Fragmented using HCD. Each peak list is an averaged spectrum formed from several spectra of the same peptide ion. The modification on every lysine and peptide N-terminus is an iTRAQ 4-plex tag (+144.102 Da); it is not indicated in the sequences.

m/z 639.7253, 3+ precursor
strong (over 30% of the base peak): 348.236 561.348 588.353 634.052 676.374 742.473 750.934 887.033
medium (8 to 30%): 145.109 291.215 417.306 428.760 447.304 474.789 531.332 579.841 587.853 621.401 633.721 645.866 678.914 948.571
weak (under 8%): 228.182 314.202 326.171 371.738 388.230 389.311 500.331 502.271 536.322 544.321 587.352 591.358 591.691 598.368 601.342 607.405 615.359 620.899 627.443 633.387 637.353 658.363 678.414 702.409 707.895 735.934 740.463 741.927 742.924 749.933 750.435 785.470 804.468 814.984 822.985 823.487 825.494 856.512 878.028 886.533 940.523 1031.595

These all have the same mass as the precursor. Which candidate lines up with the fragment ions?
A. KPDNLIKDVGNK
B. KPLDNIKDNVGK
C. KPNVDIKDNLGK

B, KPLDNIKDNVGK. Count of matched b and y ions: 14 for A, 22 for B and 6 for C.

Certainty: 0.99
Matched peaks: cleaved tag = 145.109; y1 = 291.215; int. PLD = 326.171; y2 = 348.236; b4^2 = 371.738; int. KD = 388.230; a1 = 389.311; b1 = 417.306; b5^2 = 428.760; y3 = 447.304; y6^2 = 474.789; int. NIK = 500.331; int. KDN = 502.271; y7^2 = 531.332; y4-17 = 544.321; y4 = 561.348; y8-17^2 = 579.841; y8^2 = 588.353; int. KDNV = 601.342; int. DNIK = 615.359; b7^2 = 621.401; b3 = 627.443; p-18^3 = 633.721; p-17^3 = 634.052; y9-17^2 = 637.353; y9^2 = 645.866; y5-18 = 658.363; y5 = 676.374; b8^2 = 678.914; y10^2 = 702.409; b9^2 = 735.934; y11-18^2 = 741.927; b4 = 742.473; y11^2 = 750.934; b10^2 = 785.470; int. PLDNIK = 825.494; b5 = 856.512; y6 = 948.571